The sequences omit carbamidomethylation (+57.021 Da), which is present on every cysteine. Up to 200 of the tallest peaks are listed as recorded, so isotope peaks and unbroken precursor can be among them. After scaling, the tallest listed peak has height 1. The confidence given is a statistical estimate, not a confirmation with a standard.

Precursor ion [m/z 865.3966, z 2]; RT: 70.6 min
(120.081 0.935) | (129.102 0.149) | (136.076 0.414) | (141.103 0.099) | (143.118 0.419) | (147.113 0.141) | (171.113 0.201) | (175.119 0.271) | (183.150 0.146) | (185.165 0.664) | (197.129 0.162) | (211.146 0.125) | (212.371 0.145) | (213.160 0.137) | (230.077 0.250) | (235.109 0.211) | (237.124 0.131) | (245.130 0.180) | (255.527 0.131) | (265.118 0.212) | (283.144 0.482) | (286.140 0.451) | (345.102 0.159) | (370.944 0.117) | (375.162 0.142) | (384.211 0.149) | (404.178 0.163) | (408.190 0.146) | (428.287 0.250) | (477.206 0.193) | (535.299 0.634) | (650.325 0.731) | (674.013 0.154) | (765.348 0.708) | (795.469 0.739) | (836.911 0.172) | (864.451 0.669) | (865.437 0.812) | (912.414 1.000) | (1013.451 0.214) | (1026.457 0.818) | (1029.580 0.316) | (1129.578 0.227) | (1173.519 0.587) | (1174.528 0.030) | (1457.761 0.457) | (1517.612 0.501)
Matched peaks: 175.119 y1, 535.299 y4, 650.325 y5, 765.348 y6, 912.414 y7, 1026.457 y8, 1173.519 y9, 1517.612 y12, 213.160 b2, 185.165 a2, 230.077 int(ND), 345.102 int(NDD), 120.081 F immonium, 1174.528 y9 M+1
Peptide matches:
1. IVNDDFNFDDVNFR, 99%
Modified residues: none
Molecular formula: C77H108N20O26
Calculated mass: 1728.7744 Da
Mass error: +2.5 ppm
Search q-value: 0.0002
Protein match: Major royal jelly protein 2 (Mrjp2, O77061)
Protein's organism: Apis mellifera
Further peaks fit a co-eluting peptide: GLDFYGATYFPTETPHPAAQPLAK (3+, m/z 864.76): 147.113 y1, 171.113 b2, 286.140 b3, 428.287 y4, 795.469 y8, 1029.580 y10, 1457.761 y14

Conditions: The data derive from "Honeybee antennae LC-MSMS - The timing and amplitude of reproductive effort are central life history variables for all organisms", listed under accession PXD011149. Sample organism: Apis mellifera. Cleavage enzyme: trypsin. Instrument used: Q Exactive.